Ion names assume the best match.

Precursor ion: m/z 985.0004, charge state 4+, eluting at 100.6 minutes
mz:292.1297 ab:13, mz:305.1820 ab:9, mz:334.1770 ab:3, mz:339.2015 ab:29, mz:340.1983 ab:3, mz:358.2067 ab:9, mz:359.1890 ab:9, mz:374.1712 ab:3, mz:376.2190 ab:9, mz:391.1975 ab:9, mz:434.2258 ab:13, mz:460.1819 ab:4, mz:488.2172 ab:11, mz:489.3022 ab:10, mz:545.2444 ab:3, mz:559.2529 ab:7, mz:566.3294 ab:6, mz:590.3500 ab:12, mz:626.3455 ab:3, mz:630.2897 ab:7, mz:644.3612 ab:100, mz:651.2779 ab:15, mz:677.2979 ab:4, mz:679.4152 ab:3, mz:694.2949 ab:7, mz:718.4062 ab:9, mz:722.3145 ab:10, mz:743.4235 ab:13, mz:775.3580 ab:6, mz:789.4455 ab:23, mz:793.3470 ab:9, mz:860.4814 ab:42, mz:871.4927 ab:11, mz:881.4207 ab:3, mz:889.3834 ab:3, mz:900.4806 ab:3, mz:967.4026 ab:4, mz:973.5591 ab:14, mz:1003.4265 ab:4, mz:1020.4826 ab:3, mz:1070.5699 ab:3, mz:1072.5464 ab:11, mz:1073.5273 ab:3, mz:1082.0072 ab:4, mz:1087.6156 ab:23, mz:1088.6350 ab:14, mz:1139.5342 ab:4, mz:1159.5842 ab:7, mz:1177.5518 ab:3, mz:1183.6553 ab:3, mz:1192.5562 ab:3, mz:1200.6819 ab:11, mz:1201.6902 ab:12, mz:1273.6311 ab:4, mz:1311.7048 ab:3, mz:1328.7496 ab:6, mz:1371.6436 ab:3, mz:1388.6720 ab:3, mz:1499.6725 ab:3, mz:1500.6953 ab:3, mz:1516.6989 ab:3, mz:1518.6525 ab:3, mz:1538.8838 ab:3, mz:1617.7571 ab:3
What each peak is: {"y8": 860.4814, "internal PLQ": 339.2015, "y10": 1087.6156, "y7": 789.4455, "b5-NH3": 651.2779, "y9": 973.5591, "b2": 292.1297, "y5": 590.3500, "y11 iso1": 1201.6902, "y11": 1200.6819, "b4-NH3": 488.2172, "y4": 489.3022, "y3": 376.2190, "y3-H2O": 358.2067, "y3-NH3": 359.1890, "y6": 718.4062, "b3": 391.1975, "internal PLQLN": 566.3294, "y12": 1328.7496, "b8-NH3": 967.4026, "internal PLQLNL": 679.4152, "b3-NH3": 374.1712, "y10-NH3": 1070.5699, "y11-NH3": 1183.6553, "y14": 1538.8838, "b15++": 881.4207}
Candidate sequences: {"QYVNYMNAQLGIHQTYNTATSPLQLNLAAQTIQTK": "probable, 90%"}
Molecular formula: C173H274N48O55S
Calculated monoisotopic mass: 3935.9840 Da
Matched intensity: 50%
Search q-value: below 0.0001
Taxon: Streptococcus mutans
Neutral mass: 3935.972 Da
Looks chimeric with: VGMEAAYAPFNWTQDNSSNGAVPIEGTK (3+, m/z 985.46): y3 305.1820, y4 434.2258, b6 559.2529, y6 644.3612, b7 722.3145, y7 743.4235, y9 871.4927, y13 1273.6311

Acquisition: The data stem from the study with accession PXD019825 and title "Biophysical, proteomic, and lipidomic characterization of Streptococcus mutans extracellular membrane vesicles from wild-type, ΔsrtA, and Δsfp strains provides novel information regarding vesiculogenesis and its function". Sample source (organism): Streptococcus mutans serotype C. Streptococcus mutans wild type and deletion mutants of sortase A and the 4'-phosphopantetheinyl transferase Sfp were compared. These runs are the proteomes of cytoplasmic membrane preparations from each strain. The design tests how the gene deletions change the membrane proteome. Bligh and Dyer protein extraction, trypsin/Lys-C digestion, nanoLC on C18 with a 260 min gradient, Q Exactive HF Orbitrap, label-free, data-dependent acquisition. Proteins were subjected to digestion with trypsin. Data acquired on Q Exactive HF.